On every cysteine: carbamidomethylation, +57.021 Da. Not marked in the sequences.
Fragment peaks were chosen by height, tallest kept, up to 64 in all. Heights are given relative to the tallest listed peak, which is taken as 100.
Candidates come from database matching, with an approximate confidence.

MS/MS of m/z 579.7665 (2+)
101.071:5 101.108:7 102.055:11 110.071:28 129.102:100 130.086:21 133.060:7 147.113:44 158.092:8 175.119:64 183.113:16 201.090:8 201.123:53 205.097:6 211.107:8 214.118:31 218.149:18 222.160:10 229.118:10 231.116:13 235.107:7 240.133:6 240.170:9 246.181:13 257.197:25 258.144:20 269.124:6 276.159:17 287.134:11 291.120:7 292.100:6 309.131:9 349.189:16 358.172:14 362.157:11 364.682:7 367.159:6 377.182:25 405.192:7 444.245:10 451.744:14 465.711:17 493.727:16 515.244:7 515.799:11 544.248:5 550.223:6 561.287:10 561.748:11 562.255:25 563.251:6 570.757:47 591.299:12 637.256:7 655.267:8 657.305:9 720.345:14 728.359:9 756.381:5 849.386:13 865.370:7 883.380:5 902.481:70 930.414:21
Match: EVSDHSVEEK
Certainty: very high, 99%
Other candidates: none in contention
Error: -1.4 ppm
Backbone bonds with an ion: 8 of 9
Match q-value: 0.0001
Organism: Arabidopsis thaliana
Labelled peaks: 147.113 is y(1) | 276.159 is y(2) | 405.192 is y(3) | 591.299 is y(5) | 728.359 is y(6) | 364.682 is y(6) 2+ | 930.414 is y(8) | 465.711 is y(8) 2+ | 515.244 is y(9) 2+ | 229.118 is b(2) | 655.267 is b(6) | 883.380 is b(8) | 129.102 is y(1)-H2O | 130.086 is y(1)-NH3 | 258.144 is y(2)-H2O | 211.107 is b(2)-H2O | 550.223 is b(5)-H2O | 637.256 is b(6)-H2O | 865.370 is b(8)-H2O | 102.055 is a(1) | 201.123 is a(2) | 570.757 is prec-H2O 2+ | 101.108 is immonium K | 110.071 is immonium H

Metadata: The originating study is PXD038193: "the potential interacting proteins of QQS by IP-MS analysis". Species sampled: Arabidopsis thaliana. Sample conditions: material: anthers; time: flower stage 12-15; genotype: wild type; extract: anti-FLAG immunoprecipitation. enzyme=trypsin. For these measurements the instrument was LTQ and fragmentation was done by HCD.